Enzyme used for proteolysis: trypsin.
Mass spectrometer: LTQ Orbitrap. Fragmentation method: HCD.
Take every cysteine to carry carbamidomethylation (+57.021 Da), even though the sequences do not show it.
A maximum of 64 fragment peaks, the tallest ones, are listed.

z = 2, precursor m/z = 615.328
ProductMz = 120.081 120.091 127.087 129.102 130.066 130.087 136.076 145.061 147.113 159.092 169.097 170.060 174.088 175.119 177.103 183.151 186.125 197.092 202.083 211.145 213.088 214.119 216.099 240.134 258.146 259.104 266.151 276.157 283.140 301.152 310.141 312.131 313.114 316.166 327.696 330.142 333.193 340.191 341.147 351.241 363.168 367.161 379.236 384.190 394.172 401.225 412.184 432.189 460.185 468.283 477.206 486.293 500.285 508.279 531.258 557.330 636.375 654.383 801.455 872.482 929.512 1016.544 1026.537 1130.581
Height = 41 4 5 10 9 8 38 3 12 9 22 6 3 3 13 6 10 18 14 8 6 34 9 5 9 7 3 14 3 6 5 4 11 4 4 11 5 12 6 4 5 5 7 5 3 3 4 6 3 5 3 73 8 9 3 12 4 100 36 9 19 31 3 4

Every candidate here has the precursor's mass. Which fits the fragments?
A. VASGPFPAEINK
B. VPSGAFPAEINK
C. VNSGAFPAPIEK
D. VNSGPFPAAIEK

C, that is, VNSGAFPAPIEK.

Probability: 90%
Annotated peaks: 120.081 [immonium F], 129.102 [y1-H2O], 130.087 [y1-NH3], 145.061 [internal SG], 147.113 [y1], 169.097 [internal PA], 174.088 [internal NS-CO], 183.151 [internal PI-CO], 186.125 [a2], 197.092 [b2-NH3], 202.083 [internal NS], 211.145 [internal PI], 214.119 [b2], 216.099 [internal SGA], 258.146 [y2-H2O], 259.104 [internal NSG], 266.151 [internal PAP], 276.157 [y2], 283.140 [b3-H2O], 301.152 [b3], 316.166 [internal AFP], 327.696 [y6++], 330.142 [internal NSGA], 341.147 [b4-NH3], 363.168 [internal SGAF], 379.236 [internal PAPI], 401.225 [y7++], 412.184 [b5-NH3], 468.283 [y4-H2O], 486.293 [y4], 508.279 [internal PAPIE], 557.330 [y5], 636.375 [y6-H2O], 654.383 [y6], 801.455 [y7], 872.482 [y8], 929.512 [y9], 1016.544 [y10], 1130.581 [y11]